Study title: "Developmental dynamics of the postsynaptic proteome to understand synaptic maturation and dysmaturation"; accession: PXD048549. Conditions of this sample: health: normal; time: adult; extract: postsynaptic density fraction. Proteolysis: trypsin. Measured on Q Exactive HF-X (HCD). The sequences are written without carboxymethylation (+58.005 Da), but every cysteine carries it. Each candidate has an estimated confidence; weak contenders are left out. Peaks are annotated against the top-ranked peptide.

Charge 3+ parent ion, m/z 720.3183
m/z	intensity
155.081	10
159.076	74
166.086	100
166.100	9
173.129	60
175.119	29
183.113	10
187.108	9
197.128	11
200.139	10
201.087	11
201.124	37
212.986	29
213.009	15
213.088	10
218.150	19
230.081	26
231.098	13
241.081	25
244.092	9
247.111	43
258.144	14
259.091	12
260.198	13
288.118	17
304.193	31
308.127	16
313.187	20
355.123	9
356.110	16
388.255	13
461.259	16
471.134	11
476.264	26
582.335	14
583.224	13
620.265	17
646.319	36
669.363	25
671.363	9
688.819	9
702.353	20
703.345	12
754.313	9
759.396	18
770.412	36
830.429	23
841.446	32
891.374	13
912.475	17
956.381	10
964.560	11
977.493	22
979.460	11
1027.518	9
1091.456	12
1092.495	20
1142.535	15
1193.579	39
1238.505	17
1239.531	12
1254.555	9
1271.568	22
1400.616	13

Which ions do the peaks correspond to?
218.150 -> y2+ | 388.255 -> y4+ | 582.335 -> y6+ | 669.363 -> y7+ | 770.412 -> y8+ | 841.446 -> y9+ | 912.475 -> y10+ | 1027.518 -> y11+ | 1142.535 -> y12+ | 1271.568 -> y13+ | 1400.616 -> y14+ | 159.076 -> b2+ | 288.118 -> b3+ | 200.139 -> y2-H2O+ | 201.124 -> y2-NH3+ | 1254.555 -> y13-NH3+

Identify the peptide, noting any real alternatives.
SAEEDNLEEDDAATSGHGLAK
Confidence: 0.99

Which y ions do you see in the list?
y2, y4, y6, y7, y8, y9, y10, y11, y12, y13 and y14.

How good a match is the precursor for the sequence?
That is an error of +1.5 ppm, since the calculated m/z is 720.3172.

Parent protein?
Bassoon presynaptic cytomatrix protein (BSN, F6T4B8, Callithrix jacchus), residues 854 to 874.

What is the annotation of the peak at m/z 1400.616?
The annotation at m/z 1400.616 is y14+, which stands for the last 14 residues (EEDDAATSGHGLAK), charge 1+.